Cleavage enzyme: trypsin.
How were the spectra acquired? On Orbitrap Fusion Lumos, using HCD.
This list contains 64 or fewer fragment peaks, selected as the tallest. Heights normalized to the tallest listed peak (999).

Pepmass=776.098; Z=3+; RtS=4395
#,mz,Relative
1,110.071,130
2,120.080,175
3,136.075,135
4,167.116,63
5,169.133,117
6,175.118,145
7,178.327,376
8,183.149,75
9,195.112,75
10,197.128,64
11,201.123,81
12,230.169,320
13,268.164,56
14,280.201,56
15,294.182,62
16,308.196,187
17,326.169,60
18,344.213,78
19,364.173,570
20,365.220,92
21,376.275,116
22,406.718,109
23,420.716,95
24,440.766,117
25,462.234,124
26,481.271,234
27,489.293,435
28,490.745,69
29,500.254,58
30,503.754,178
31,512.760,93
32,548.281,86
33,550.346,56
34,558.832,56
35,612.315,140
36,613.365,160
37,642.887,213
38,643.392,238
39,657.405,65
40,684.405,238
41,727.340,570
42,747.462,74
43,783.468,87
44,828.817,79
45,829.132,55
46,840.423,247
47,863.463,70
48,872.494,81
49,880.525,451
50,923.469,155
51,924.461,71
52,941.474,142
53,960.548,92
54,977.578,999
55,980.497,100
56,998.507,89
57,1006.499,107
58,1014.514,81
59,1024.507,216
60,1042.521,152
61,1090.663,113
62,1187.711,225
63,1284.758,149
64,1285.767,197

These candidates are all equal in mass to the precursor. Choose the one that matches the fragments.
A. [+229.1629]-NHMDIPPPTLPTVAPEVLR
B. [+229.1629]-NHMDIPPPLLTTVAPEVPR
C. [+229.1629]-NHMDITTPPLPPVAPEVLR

It's C: [+229.1629]-NHMDITTPPLPPVAPEVLR. Per candidate, the matched b and y ions number 11 for A, 8 for B and 21 for C.

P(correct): 99%
Fragment annotation: [(110.071, "H immonium"), (167.116, "internal PP-CO"), (169.133, "internal PV-CO"), (175.118, "y1"), (195.112, "internal PP"), (197.128, "internal PV"), (230.169, "whole tag"), (268.164, "internal PVA"), (294.182, "internal PPV"), (308.196, "internal PPL"), (326.169, "internal PEV"), (344.213, "b1"), (364.173, "b4²⁺"), (365.220, "internal PPVA"), (420.716, "b5²⁺"), (440.766, "y8²⁺"), (462.234, "b6-H2O²⁺"), (481.271, "b2"), (489.293, "y9²⁺"), (512.760, "b7-H2O²⁺"), (612.315, "b3"), (613.365, "y5"), (642.887, "y12²⁺"), (643.392, "y12²⁺ isotope"), (684.405, "y6"), (727.340, "b4"), (783.468, "y7"), (840.423, "b5"), (880.525, "y8"), (923.469, "b6-H2O"), (941.474, "b6"), (960.548, "y9-NH3"), (977.578, "y9"), (1024.507, "b7-H2O"), (1042.521, "b7"), (1090.663, "y10"), (1187.711, "y11"), (1284.758, "y12"), (1285.767, "y12 isotope")]